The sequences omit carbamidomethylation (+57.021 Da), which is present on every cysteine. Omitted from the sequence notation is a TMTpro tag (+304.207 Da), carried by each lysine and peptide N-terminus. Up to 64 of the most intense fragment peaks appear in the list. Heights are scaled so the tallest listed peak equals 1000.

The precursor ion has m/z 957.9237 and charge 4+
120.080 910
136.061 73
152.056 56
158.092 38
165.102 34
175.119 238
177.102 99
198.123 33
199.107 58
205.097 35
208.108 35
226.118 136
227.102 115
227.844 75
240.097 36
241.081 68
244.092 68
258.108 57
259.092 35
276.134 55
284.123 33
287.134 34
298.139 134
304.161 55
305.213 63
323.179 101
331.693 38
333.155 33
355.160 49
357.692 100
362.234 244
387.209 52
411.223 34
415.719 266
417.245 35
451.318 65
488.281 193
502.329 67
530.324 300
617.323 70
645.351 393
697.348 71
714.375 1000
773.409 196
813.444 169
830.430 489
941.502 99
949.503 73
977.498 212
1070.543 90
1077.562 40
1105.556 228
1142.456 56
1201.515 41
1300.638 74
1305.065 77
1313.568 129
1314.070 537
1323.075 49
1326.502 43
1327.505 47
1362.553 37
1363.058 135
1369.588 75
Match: GPADQGFQPQEEEEREDS(+79.97)DTEEQVPEALER, probability 0.95 / GPADQGFQPQEEEEREDSDT(+79.97)EEQVPEALER, probability 0.05
The peaks do not settle the modification site.
Modified residues: phosphorylation on S18
Backbone bonds with an ion: 17 of 29
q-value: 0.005
From protein: Midasin (MDN1, Q9NU22)
Position in protein: 4998-5027
Neutral mass: 3827.666 Da
Peptide ends: one end was not made by the enzyme
Residues the ladder does not order: P2-A3, P9-D19, T20-E21
Ion assignments (top candidate):
- 120.08: immonium F
- 158.09: y1-NH3
- 175.12: y1
- 177.10: internal GF-CO
- 198.12: internal QP-CO
- 199.11: internal PE-CO
- 205.10: internal GF
- 226.12: internal QP
- 227.10: internal PE
- 240.10: internal QE-H2O
- 241.08: internal EE-H2O
- 244.09: internal DQ
- 258.11: internal QE
- 259.09: internal EE
- 276.13: internal FQ
- 284.12: internal PAD
- 287.13: y2-NH3
- 298.14: internal PEA
- 304.16: y2
- 305.21: tag ion
- 333.16: internal QGF
- 355.16: internal PQE
- 357.69: y6^2
- 362.23: b1
- 411.22: internal PEAL
- 417.25: y3
- 488.28: y4
- 502.33: a3
- 530.32: b3
- 617.32: y5
- 645.35: b4
- 697.35: y6-NH3
- 714.38: y6
- 773.41: b5
- 813.44: y7
- 830.43: b6
- 941.50: y8
- 949.50: a7
- 977.50: b7
- 1070.54: y9
- 1077.56: a8
- 1105.56: b8
- 1300.64: y11
- 1313.57: y22-H3PO4^2
- 1362.55: y22^2

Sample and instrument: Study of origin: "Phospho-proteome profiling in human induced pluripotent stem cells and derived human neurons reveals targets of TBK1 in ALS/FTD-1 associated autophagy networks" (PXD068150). The sample was obtained from Homo sapiens. Experimental condition: method: TMTpro 18-plex, Orbitrap HCD MS2. The peptides come from proteins digested with trypsin. Fragmentation was carried out by HCD.